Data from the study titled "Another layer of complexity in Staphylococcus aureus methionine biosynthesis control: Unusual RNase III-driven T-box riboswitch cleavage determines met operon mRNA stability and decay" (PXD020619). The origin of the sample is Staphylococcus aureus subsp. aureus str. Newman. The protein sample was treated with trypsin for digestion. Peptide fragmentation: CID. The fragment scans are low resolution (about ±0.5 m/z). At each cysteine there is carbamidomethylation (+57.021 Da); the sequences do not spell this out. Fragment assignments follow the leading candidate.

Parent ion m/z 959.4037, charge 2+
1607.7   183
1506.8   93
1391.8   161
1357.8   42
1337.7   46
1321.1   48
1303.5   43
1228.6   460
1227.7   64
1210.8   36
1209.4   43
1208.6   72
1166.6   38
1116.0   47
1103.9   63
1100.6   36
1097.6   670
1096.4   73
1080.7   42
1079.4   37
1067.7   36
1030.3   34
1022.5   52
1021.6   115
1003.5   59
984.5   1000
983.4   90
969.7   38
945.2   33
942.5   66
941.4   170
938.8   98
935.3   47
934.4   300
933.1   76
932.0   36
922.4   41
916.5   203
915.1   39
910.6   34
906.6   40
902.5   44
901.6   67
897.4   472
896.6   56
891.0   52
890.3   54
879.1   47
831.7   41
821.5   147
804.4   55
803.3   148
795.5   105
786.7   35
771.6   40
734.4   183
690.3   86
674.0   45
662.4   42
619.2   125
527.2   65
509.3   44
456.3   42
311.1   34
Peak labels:
456.3	y4
619.2	y5 +Y
734.4	y6 +D
897.4	y7 +Y
984.5	y8 +S
1097.6	y9 +L
1228.6	y10 +M
1391.8	y11 +Y
1506.8	y12 +D
1607.7	y13 +T
311.1	b2 +YF
527.2	b4 +TD
690.3	b5 +Y
821.5	b6 +M
934.4	b7 +L
1021.6	b8 +S
795.5	y13-H2O²⁺
509.3	b4-H2O
803.3	b6-H2O
916.5	b7-H2O
1003.5	b8-H2O
1166.6	b9-H2O
662.4	a5
935.3	b7 isotope
1022.5	b8 isotope
Match: YFTDYMLSYDYDADK[Label:13C(6)15N(2)], probability 99%
Mods: a heavy SILAC label on K15; Theoretical neutral mass: 1916.7906 Da; Mass error: +1.2 ppm; Intensity explained: 70%; Protein's organism: Staphylococcus aureus; Observed mass: 1916.793 Da; Order not shown by the fragments: Y1-F2, D12-K15